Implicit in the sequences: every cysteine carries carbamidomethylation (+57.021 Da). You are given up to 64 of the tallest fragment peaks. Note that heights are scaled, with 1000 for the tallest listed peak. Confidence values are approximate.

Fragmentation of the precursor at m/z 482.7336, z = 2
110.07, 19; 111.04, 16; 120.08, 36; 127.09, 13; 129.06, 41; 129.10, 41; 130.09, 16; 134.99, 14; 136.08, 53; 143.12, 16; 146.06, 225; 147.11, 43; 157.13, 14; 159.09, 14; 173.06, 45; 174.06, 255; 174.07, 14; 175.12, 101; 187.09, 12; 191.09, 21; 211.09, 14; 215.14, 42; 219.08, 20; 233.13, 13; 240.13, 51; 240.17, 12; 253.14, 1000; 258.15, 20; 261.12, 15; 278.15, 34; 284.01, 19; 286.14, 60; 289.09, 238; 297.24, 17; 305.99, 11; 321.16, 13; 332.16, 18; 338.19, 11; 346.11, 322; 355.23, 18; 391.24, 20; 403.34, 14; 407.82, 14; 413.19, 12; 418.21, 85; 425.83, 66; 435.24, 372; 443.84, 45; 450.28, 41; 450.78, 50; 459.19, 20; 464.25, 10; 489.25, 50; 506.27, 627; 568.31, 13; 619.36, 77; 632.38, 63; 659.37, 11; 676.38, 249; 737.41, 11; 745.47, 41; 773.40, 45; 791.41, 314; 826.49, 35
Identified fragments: Imm-Y = 136.08, a1 = 146.06, internal DG = 173.06, b1 = 174.06, y1 = 175.12, internal PY-CO = 233.13, internal PY = 261.12, internal DGL = 286.14, b2 = 289.09, y2-NH3 = 321.16, internal APY = 332.16, y2 = 338.19, b3 = 346.11, y3-NH3 = 418.21, y3 = 435.24, b4 = 459.19, y4-NH3 = 489.25, y4 = 506.27, y5 = 619.36, y6 = 676.38, y7-H2O = 773.40, y7 = 791.41
Match: [Acetyl]-MDGLAPYR [0.99]
Error: +4.4 ppm
Explained intensity: 61%
Cleavages seen: 7 of 7
Measured neutral mass: 963.453 Da
Order taken from the database: none

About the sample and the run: The sample was prepared from Homo sapiens. Fragmented using HCD.